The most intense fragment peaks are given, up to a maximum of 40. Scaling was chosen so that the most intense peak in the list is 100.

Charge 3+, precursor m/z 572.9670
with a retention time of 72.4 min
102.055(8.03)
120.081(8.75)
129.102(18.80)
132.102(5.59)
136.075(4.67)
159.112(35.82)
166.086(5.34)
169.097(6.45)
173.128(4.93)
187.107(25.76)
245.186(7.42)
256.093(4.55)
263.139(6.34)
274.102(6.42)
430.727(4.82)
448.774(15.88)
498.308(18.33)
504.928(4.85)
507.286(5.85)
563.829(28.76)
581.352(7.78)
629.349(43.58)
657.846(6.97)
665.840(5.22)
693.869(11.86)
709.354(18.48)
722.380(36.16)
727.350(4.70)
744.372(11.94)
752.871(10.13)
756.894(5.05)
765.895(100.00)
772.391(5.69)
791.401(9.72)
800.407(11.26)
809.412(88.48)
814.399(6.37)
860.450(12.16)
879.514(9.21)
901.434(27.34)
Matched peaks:
ion	m/z
y1 +L	132.102
y9²⁺	448.774
y10²⁺ +V	498.308
y11²⁺ +M	563.829
y12²⁺ +M	629.349
y13²⁺ +E	693.869
y14²⁺ +G	722.380
y15²⁺ +S	765.895
y16²⁺ +S	809.412
b2 +VS	187.107
y5-NH3	581.352
y9-NH3	879.514
y15-H2O²⁺	756.894
y16-H2O²⁺	800.407
b2-H2O	169.097
a2	159.112
internal-SGE-H2O	256.093
internal-SGE	274.102
E immonium	102.055
Best hit: VSSGEMMVGGLAPGRRL
How sure: confident
Alternatives: none in contention
Modified residues: none
Formula: C71H125N23O22S2
Explained intensity: 71%
Bond coverage: 9 of 16
Precursor neutral mass: 1715.879 Da
Order not fixed by the main ion series: G9-R16

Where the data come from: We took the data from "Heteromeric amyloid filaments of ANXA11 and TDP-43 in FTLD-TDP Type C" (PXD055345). The sample was taken from Homo sapiens. Digestion: chymotrypsin. These are HCD spectra acquired on Q Exactive Plus.